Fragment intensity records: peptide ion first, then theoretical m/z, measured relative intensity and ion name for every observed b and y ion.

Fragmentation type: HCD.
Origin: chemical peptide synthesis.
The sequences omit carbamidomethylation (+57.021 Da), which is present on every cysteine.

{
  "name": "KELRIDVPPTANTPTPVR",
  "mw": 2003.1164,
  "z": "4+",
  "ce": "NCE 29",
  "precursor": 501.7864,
  "mass_to_charge": [175.119, 186.124, 258.145, 274.187, 285.174, 371.240, 378.224, 427.758, 472.288, 476.285, 479.268, 524.811, 569.341, 575.335, 610.854, 625.349, 667.875, 670.388, 718.399, 755.441, 784.431, 854.509],
  "i": [240, 27, 24, 33, 264, 304, 80, 141, 129, 206, 96, 84, 1000, 238, 304, 63, 296, 77, 38, 58, 45, 170],
  "assignment": ["y1", "y3 2+", "b2", "y2", "y5 2+", "y3", "b6 2+", "b7 2+", "y4", "b8 2+", "b13 3+", "b9 2+", "y5", "b10 2+", "b11 2+", "y12 2+", "b12 2+", "y6", "b13 2+", "b6", "y7", "b7"]
}

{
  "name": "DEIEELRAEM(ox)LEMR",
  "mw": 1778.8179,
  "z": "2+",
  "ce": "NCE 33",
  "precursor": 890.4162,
  "mass_to_charge": [175.119, 245.077, 306.159, 358.161, 582.797, 647.318, 768.381, 832.903],
  "i": [517, 367, 1000, 91, 76, 130, 89, 276],
  "assignment": ["y1", "b2", "y2", "b3", "y9 2+", "y10 2+", "y12 2+", "y13 2+"]
}

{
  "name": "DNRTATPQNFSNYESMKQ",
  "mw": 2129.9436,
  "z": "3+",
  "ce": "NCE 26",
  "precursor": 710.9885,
  "mass_to_charge": [136.075, 147.076, 230.077, 275.171, 442.715, 493.244, 499.736, 558.263, 573.270, 616.786, 622.286, 659.311, 736.827, 785.350, 884.422, 986.425, 998.465, 1133.493, 1247.536],
  "i": [151, 1000, 60, 162, 66, 83, 166, 151, 184, 74, 60, 647, 157, 74, 141, 231, 140, 67, 101],
  "assignment": ["Imm-Y", "y1", "b2", "y2", "b8 2+", "y4", "b9 2+", "b5", "b10 2+", "b11 2+", "y5", "b6", "y12 2+", "y6", "b8", "y8", "b9", "y9", "y10"]
}

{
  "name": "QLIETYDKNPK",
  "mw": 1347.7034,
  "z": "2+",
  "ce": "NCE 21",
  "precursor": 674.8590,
  "mass_to_charge": [242.150, 244.166, 355.234, 358.208, 484.277, 486.303, 497.746, 554.288, 601.330, 601.806, 610.830, 764.394, 863.415, 865.441, 994.484, 1105.552, 1107.568],
  "i": [707, 580, 554, 364, 167, 893, 191, 653, 124, 130, 350, 347, 552, 836, 1000, 343, 933],
  "assignment": ["b2", "y2", "b3", "y3", "b4", "y4", "y8 2+", "y9 2+", "y5", "b10 2+", "y10 2+", "y6", "b7", "y7", "y8", "b9", "y9"]
}

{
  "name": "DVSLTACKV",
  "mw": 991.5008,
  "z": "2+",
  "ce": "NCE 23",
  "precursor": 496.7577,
  "mass_to_charge": [118.086, 215.103, 246.181, 289.652, 302.135, 346.194, 389.710, 406.212, 415.219, 438.218, 439.244, 477.249, 516.266, 578.297, 587.304, 691.381, 747.334, 778.413, 875.429],
  "i": [17, 366, 53, 4, 131, 8, 49, 62, 25, 12, 6, 141, 34, 424, 8, 179, 14, 1000, 13],
  "assignment": ["y1", "b2", "y2", "y5 2+", "b3", "y6 2+", "y7 2+", "y3", "b4", "b8 2+", "y8 2+", "y4", "b5", "y5", "b6", "y6", "b7", "y7", "b8"]
}

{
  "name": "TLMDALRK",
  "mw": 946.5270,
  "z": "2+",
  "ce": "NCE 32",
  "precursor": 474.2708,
  "mass_to_charge": [147.113, 215.139, 301.685, 303.214, 367.205, 416.298, 423.747, 487.335, 602.362, 733.403, 801.429, 846.487],
  "i": [271, 414, 16, 45, 186, 64, 76, 242, 417, 1000, 16, 37],
  "assignment": ["y1", "b2", "y5 2+", "y2", "y6 2+", "y3", "y7 2+", "y4", "y5", "y6", "b7", "y7"]
}

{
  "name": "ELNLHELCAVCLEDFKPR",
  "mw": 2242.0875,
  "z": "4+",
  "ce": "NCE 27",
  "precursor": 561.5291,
  "mass_to_charge": [175.119, 243.134, 272.172, 274.171, 304.164, 331.685, 355.511, 357.177, 388.534, 396.206, 400.267, 412.213, 452.748, 465.557, 503.251, 505.242, 532.763, 540.761, 547.335, 582.298, 591.952, 607.320, 617.816, 629.647, 662.362, 667.661, 690.333, 697.831, 705.356, 754.373, 791.405, 818.895, 887.424, 904.489, 1064.519, 1080.514, 1163.588, 1179.583, 1234.625],
  "i": [13, 54, 138, 90, 4, 23, 46, 9, 70, 36, 52, 10, 124, 83, 10, 9, 1000, 11, 113, 518, 226, 23, 562, 96, 137, 326, 21, 291, 35, 43, 177, 43, 26, 95, 104, 15, 18, 4, 4],
  "assignment": ["y1", "b2", "y2", "y4 2+", "b5 2+", "y5 2+", "y8 3+", "b3", "y9 3+", "y6 2+", "y3", "y10 3+", "y7 2+", "y11 3+", "y12 3+", "b8 2+", "y8 2+", "b9 2+", "y4", "y9 2+", "y14 3+", "b5", "y10 2+", "y15 3+", "y5", "y16 3+", "b17 3+", "y11 2+", "y17 3+", "y12 2+", "y6", "y13 2+", "y14 2+", "y7", "y8", "b9", "y9", "b10", "y10"]
}

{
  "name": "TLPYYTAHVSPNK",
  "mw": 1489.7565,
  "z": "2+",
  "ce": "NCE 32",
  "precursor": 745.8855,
  "mass_to_charge": [147.113, 215.139, 261.156, 312.192, 341.188, 358.208, 427.230, 445.241, 508.762, 544.309, 590.293, 638.820, 681.368, 695.362, 752.405, 853.453, 1016.516, 1133.563, 1179.579, 1276.632],
  "i": [69, 137, 60, 24, 43, 216, 51, 216, 72, 83, 108, 1000, 165, 54, 139, 245, 479, 20, 244, 419],
  "assignment": ["y1", "b2", "y2", "b3", "y6 2+", "y3", "y8 2+", "y4", "y9 2+", "y5", "y10 2+", "y11 2+", "y6", "y12 2+", "y7", "y8", "y9", "b10", "y10", "y11"]
}